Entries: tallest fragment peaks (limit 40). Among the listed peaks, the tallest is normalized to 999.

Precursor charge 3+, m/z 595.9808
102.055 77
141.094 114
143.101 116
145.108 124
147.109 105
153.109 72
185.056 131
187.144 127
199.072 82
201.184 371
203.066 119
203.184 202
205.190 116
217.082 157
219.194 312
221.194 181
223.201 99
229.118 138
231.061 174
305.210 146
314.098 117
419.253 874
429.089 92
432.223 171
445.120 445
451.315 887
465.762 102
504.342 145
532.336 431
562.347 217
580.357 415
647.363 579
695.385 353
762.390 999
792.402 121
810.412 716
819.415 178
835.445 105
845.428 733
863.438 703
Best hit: [+304.2054]-NLDDTIDDEK[+304.2054] (near certain, 99%)
Modifications: an iTRAQ 8-plex tag on the N-terminus and an iTRAQ 8-plex tag on K10
Error: -2.7 ppm
Matched intensity: 72%
Bonds covered: 9 of 9
Precursor neutral mass: 1784.921 Da
Annotated peaks:
762.390	b4
451.315	y1
419.253	b1
845.428	b5-H2O
810.412	y4
863.438	b5
647.363	b3
532.336	b2
580.357	y2
695.385	y3
562.347	y2-H2O
231.061	DD internal
217.082	DT internal
305.210	intact tag
504.342	a2
229.118	LD internal
792.402	y4-H2O
203.066	DD-CO internal
835.445	a5
199.072	DT-H2O internal
102.055	imm E

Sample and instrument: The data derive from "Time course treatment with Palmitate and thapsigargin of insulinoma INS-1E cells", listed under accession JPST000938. Sample origin: Rattus rattus. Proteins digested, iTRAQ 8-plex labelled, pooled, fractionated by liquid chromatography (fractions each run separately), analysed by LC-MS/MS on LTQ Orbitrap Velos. Sample conditions: material: INS-1E insulinoma cells; strain: INS-1E. Digestion enzyme: trypsin. Fragmentation was carried out by HCD, with LTQ Orbitrap Velos as the instrument.